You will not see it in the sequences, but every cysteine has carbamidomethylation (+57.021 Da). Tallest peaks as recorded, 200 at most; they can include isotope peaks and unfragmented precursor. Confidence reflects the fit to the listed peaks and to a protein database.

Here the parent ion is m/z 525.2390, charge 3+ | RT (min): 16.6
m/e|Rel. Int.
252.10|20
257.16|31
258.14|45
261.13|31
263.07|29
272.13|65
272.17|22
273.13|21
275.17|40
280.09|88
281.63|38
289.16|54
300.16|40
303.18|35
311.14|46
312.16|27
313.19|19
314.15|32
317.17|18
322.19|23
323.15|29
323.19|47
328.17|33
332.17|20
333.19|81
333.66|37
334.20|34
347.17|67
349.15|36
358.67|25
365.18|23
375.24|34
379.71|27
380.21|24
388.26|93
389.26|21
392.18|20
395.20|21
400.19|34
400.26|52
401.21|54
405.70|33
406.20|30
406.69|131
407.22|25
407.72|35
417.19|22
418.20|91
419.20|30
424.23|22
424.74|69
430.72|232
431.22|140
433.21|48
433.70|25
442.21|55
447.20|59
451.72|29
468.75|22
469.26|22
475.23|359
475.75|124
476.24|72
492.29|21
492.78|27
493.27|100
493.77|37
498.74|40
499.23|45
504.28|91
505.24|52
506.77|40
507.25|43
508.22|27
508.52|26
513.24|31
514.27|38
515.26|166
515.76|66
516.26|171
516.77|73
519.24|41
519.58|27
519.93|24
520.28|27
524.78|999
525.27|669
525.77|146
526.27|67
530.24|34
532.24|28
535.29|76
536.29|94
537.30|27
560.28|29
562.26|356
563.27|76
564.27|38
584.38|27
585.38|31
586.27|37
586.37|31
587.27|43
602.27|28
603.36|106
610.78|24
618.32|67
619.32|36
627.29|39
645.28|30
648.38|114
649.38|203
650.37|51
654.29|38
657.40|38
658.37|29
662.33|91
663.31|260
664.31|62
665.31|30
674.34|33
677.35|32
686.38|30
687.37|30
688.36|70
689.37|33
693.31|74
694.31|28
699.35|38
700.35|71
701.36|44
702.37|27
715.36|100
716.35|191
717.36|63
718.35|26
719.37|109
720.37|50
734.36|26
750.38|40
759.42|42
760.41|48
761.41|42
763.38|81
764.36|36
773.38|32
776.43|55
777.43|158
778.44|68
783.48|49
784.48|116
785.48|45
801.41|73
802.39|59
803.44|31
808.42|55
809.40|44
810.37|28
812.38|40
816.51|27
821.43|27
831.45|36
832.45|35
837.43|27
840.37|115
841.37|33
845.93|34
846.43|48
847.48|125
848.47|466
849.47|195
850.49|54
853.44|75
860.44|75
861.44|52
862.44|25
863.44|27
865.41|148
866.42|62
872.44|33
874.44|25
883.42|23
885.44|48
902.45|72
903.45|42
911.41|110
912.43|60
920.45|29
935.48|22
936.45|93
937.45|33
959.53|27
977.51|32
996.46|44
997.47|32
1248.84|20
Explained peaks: 347.17 is y3; 418.20 is y4; 475.23 is y5; 562.26 is y6; 281.63 is y6++; 663.31 is y7; 530.24 is b5; 693.31 is b6; 840.37 is b7; 911.41 is b8; 400.19 is y4-H2O; 323.15 is y7-H2O++; 358.67 is y8-H2O++; 610.78 is y12-H2O++; 654.29 is y13-H2O++; 447.20 is b8-H2O++; 812.38 is a7; 883.42 is a8; 519.24 is parent-H2O+++; 419.20 is y4 M+1; 664.31 is y7 M+1; 665.31 is y7 M+2; 694.31 is b6 M+1; 841.37 is b7 M+1
Proposed sequence: TFSHGYFATSGADGR
Confidence: very strong
Alternatives: none in contention
PTMs: none
Bonds covered: 8 of 14
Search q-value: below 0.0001
Protein match: TonB-dependent receptor (MXAN_5726, Q1D0F9)
Residues: 214-228
Protein's organism: Myxococcus xanthus
Measured neutral mass: 1572.695 Da
Order not shown by the fragments: T1-G5, D13-R15
Likely also present: AEAQLM(+15.99)LQK, 2+, precursor 524.28. Ions: 272.13 is b3; 275.17 is y2; 388.26 is y3; 535.29 is y4; 648.38 is y5; 776.43 is y6

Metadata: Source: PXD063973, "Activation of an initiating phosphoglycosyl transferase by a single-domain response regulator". The sample material stems from Myxococcus xanthus DK 1622. Recorded for this sample: strain: DK1622 background; material: cells. Proteolytic enzyme: trypsin. Instrument used: Orbitrap Exploris 480. Fragmentation used: HCD.